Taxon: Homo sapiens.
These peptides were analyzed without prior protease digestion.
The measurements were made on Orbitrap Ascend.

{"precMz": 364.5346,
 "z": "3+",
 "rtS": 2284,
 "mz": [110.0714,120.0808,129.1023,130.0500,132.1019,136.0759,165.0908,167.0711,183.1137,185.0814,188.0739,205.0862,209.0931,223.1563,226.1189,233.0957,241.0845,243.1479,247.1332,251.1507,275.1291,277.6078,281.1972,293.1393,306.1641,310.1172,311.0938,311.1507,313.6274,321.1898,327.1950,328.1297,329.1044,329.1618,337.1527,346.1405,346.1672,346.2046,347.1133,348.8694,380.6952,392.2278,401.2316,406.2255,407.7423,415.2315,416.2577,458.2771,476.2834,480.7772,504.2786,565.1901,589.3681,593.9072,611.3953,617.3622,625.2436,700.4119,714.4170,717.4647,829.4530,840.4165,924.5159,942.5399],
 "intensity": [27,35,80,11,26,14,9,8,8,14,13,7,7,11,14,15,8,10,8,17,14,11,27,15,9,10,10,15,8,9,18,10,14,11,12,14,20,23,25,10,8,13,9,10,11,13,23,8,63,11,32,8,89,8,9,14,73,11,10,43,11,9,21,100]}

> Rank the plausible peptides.
#1 MENKIRSTL	almost certain

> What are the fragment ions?
y1 132.1019
a2 233.0957
y7-NH3++ 407.7423
y7++ 416.2577
y4-H2O 458.2771
y4 476.2834
y8++ 480.7772
y5 589.3681
y6 717.4647
y8-H2O 942.5399

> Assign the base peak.
It is y8-H2O at m/z 942.5399: the last 8 residues (ENKIRSTL), charge 1+ after loss of water.

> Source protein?
F-actin-capping protein subunit beta (CAPZB, P47756), residues 220 to 228.